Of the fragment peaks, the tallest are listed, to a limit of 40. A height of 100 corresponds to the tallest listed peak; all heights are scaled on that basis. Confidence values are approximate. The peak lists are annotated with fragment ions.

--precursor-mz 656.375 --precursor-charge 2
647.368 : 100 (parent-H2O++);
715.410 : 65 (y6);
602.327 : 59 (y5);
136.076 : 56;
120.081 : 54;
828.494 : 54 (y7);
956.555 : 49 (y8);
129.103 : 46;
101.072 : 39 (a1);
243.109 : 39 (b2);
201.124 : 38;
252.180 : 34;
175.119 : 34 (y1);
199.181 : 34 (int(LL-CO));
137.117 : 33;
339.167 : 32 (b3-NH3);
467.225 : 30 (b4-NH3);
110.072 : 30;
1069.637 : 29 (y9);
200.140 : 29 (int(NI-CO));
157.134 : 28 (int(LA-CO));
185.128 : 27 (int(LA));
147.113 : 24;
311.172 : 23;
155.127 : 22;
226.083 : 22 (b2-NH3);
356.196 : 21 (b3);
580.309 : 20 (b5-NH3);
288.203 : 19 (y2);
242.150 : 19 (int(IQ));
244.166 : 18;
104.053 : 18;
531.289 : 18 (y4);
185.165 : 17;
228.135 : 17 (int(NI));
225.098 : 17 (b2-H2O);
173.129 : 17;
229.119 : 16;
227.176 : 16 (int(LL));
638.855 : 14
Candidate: QNIQLLANELR (confidence 0.99)
Chemical formula: C56H98N18O18
Calculated monoisotopic mass: 1310.7306 Da
Matched intensity: 64%
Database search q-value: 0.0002
Source protein: Vacuolar protein sorting-associated protein 45 (Vps45, Q9VHB5)
Order not shown by the fragments: Q1-N2, N8-E9

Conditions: Derived from Drosophila melanogaster. Conditions of this sample: strain: S2R+; material: cells; silac mix: Hakai knockdown (heavy) vs lacZ control knockdown (light), forward. Cleavage enzyme: trypsin. The spectra come from Q Exactive Plus, and fragmentation was by HCD.